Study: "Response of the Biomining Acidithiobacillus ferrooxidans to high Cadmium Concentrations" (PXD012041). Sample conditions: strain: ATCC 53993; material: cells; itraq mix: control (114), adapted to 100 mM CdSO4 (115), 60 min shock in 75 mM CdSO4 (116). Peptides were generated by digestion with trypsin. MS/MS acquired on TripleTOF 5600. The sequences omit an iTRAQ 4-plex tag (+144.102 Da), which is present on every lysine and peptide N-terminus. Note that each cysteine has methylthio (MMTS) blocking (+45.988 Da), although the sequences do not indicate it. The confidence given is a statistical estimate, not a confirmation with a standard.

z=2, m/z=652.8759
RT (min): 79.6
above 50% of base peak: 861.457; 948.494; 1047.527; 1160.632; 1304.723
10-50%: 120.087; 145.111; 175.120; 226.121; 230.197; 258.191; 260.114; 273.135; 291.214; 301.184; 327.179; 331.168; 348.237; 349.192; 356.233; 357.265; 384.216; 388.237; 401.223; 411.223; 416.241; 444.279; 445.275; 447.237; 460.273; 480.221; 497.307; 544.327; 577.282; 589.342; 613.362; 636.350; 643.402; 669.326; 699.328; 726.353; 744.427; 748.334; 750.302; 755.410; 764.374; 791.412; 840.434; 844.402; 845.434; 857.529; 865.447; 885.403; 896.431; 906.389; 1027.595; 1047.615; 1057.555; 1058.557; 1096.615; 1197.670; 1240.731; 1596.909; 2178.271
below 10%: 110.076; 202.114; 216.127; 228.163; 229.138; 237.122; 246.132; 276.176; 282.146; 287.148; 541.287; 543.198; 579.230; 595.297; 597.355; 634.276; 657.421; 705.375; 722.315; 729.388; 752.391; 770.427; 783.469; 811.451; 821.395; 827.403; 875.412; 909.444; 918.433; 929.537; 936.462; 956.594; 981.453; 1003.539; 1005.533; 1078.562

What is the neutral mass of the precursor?
1303.737 Da, which is the difference m/z − 1.00728 multiplied by 2.

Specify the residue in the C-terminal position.
Residue: arginine (R).

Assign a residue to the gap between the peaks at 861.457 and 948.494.
Peak-to-peak difference 87.037; matches serine (S), residue mass 87.032.

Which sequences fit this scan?
IVSPQTFGGVR
Match confidence: confident
Close rivals: none found

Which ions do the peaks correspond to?
145.111 [whole tag], 175.120 [y1], 230.197 [a1], 258.191 [b1], 357.265 [b2], 388.237 [y4], 636.350 [y6], 861.457 [y8], 948.494 [y9]

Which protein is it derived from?
MBL fold metallo-hydrolase (DN052_02040, A0A2W1KRN6), residues 134 to 144.